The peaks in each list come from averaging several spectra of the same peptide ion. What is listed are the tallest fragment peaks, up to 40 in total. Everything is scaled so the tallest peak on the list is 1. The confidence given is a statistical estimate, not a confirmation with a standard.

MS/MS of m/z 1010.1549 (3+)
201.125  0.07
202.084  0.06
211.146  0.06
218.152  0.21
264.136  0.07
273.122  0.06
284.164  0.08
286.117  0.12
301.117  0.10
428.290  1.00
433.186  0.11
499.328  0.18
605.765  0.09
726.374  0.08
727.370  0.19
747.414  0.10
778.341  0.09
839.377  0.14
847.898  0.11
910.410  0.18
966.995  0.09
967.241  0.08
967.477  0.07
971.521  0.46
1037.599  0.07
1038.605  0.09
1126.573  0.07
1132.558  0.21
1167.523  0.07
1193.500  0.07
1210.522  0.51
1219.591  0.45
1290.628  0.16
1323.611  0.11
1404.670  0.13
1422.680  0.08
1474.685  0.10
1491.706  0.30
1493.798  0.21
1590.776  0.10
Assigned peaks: 218.152 y2 +AK; 428.290 y4 +PL; 499.328 y5 +A; 967.477 y26^3; 1167.523 b11; 201.125 y2-NH3; 778.341 b7-H2O; 301.117 internal GQD
Suggested sequence: GANFDKYAGQDIVSNA[+42.0470]SC[+57.0215]TTNC[+57.0215]LAPLAK
Posterior probability: 60%

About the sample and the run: The sample originates from Escherichia coli. Spectra were acquired by HCD fragmentation.